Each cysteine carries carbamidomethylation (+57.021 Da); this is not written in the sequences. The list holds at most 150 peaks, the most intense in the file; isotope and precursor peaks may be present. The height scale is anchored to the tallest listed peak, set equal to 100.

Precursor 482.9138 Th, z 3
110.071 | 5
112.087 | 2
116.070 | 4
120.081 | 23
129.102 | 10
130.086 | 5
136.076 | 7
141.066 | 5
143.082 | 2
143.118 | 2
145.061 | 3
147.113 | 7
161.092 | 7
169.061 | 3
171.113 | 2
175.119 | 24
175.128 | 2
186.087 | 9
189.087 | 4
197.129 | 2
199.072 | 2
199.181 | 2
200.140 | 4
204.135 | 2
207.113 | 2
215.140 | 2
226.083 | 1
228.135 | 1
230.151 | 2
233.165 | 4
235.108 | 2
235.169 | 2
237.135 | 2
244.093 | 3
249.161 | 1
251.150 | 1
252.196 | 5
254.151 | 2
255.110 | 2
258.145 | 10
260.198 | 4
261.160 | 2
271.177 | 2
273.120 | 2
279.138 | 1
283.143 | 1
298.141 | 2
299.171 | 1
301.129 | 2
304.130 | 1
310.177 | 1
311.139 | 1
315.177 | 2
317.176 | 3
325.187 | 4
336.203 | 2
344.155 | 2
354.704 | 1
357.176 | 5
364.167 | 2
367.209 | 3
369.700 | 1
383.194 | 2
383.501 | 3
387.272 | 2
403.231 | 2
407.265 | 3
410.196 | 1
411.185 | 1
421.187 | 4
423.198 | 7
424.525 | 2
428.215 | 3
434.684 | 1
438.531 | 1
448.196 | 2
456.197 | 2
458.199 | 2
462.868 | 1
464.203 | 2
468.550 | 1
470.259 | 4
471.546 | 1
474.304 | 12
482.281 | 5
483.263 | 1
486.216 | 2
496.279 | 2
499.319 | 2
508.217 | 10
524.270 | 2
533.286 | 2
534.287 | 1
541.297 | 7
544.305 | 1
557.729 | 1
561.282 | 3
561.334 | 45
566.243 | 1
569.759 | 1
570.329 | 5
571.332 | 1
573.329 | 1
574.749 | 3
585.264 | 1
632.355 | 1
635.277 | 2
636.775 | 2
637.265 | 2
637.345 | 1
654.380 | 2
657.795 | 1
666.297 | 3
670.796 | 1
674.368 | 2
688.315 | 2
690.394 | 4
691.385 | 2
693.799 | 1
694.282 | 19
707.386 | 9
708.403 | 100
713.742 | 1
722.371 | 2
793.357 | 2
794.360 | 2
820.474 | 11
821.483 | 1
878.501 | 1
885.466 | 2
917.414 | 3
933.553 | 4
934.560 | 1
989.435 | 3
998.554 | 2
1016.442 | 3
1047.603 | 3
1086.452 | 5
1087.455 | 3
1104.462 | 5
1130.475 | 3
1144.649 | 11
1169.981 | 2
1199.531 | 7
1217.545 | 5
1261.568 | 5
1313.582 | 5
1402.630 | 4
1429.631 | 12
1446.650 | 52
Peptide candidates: {"NELLAIVGESGCGK": 0.90}
Error: +0.8 ppm
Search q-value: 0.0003
Measured neutral mass: 1445.720 Da
Order not shown by the fragments: N1-E2
Ions assigned: y(1)-H2O (129.102), y(1)-NH3 (130.086), y(1) (147.113), y(2) (204.135), b(2)-H2O (226.083), b(2) (244.093), b(3) (357.176), y(3) (364.167), y(4) (421.187), b(4) (470.259), y(5) (508.217), b(5)-NH3 (524.270), b(5) (541.297), y(6) (637.265), b(6)-NH3 (637.345), b(6) (654.380), y(7) (694.282), y(8) (793.357), y(8) isotope (794.360)
Probable second peptide in the scan: TSNPNIIHYFIK (3+, m/z 482.93): b(2) (189.087), y(2) (260.198), y(3) (407.265), y(4) (570.329), y(5) (707.386), y(6) (820.474), y(7) (933.553), y(8) (1047.603), y(9) (1144.649)

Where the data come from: Enzymatic digestion was performed using trypsin. For these measurements the instrument was Orbitrap Exploris 480.